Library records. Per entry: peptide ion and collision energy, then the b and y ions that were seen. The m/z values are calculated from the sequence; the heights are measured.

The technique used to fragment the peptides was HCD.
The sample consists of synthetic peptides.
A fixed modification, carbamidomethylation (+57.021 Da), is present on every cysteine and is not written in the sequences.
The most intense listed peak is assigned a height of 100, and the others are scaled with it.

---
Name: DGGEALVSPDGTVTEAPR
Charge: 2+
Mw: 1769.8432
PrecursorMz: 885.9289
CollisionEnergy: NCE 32
peak_mz: [173.056, 175.119, 230.077, 272.172, 343.209, 359.120, 430.157, 472.251, 521.762, 543.241, 565.278, 573.299, 642.309, 672.367, 729.341, 773.415, 830.437, 945.464, 1042.516, 1129.548, 1228.617, 1341.701, 1412.738]
relInt: [2, 2, 7, 7, 10, 12, 30, 1, 4, 23, 3, 6, 6, 2, 3, 1, 32, 6, 67, 100, 45, 11, 4]
label: ["b2", "y1", "b3", "y2", "y3", "b4", "b5", "y4", "y10++", "b6", "y11++", "y5", "b7", "y6", "b8", "y7", "y8", "y9", "y10", "y11", "y12", "y13", "y14"]

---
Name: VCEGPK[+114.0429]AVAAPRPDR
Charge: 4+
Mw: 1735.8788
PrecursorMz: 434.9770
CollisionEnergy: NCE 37
peak_mz: [175.119, 260.106, 320.680, 356.198, 387.199, 389.149, 391.717, 431.246, 441.251, 446.170, 450.253, 476.770, 597.839, 640.353, 646.365, 674.876, 782.427, 952.532]
relInt: [41, 18, 9, 9, 15, 3, 37, 23, 49, 7, 4, 100, 12, 5, 18, 20, 3, 2]
label: ["y1", "b2", "y5++", "y6++", "y3", "b3", "y7++", "y11+++", "y8++", "b4", "y12+++", "y9++", "y10++", "y5", "y11++", "y12++", "y7", "y9"]

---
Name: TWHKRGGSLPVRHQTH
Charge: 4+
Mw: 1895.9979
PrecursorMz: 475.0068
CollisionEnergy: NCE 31
peak_mz: [129.066, 156.077, 257.124, 288.134, 425.193, 437.736, 448.913, 455.736, 459.262, 491.611, 504.948, 512.278, 537.298, 547.634, 566.305, 581.317, 594.815, 599.324, 736.913, 820.948, 874.464]
relInt: [7, 42, 5, 10, 4, 4, 5, 1, 2, 23, 1, 4, 100, 9, 2, 9, 2, 12, 2, 1, 2]
label: ["y2++", "y1", "y2", "b2", "b3", "y7++", "y12+++", "b8++", "b12+++", "y13+++", "b13+++", "b9++", "y14+++", "b14+++", "y10++", "b15+++", "y11++", "y15+++", "y13++", "b14++", "y7"]